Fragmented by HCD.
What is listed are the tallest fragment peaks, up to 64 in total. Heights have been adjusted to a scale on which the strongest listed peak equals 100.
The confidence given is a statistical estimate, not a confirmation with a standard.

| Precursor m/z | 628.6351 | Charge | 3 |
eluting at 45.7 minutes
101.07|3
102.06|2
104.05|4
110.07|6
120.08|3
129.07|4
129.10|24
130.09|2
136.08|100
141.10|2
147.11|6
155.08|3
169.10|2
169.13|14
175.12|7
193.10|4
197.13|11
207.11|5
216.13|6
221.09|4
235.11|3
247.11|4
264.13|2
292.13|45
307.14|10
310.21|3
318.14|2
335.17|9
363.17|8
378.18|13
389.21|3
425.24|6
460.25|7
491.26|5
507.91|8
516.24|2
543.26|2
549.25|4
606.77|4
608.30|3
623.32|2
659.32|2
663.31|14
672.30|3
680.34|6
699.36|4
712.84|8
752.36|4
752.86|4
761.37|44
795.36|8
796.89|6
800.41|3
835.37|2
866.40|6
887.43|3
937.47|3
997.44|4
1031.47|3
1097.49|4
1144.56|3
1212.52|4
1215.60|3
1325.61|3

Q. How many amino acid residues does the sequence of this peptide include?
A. Peptide length = 17 residues.

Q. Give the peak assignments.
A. 147.11 [y1 +K] | 307.14 [y2 +C(cam)] | 378.18 [y3 +A] | 491.26 [y4 +I] | 699.36 [y6 +AH] | 800.41 [y7 +T] | 937.47 [y8 +H] | 1097.49 [y9 +C(cam)] | 549.25 [y9(2+)] | 1212.52 [y10 +D] | 606.77 [y10(2+)] | 1325.61 [y11 +L] | 663.31 [y11(2+)] | 712.84 [y12(2+) +V] | 761.37 [y13(2+) +P] | 796.89 [y14(2+) +A] | 129.07 [b2 +AG] | 292.13 [b3 +Y] | 363.17 [b4 +A] | 129.10 [y1-H2O] | 130.09 [y1-NH3] | 752.36 [y13-H2O(2+)] | 101.07 [a2] | 264.13 [a3] | 335.17 [a4] | 141.10 [int(AP-CO)] | 169.10 [int(AP)] | 169.13 [int(PV-CO)] | 193.10 [int(GY-CO)] | 197.13 [int(PV)] | 207.11 [int(YA-CO)] | 221.09 [int(GY)] | 235.11 [int(YA)] | 310.21 [int(PVL)] | 425.24 [int(PVLD)] | 110.07 [immonium H] | 136.08 [immonium Y] | 752.86 [y13-H2O(2+)+i]

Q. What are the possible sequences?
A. AGYAPVLDC(cam)HTAHIAC(cam)K
ID confidence: 99%

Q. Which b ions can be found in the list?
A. b2, b3 and b4.

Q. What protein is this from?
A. Elongation factor 1-alpha 1 (EEF1A1, P68104), residues 355 to 371.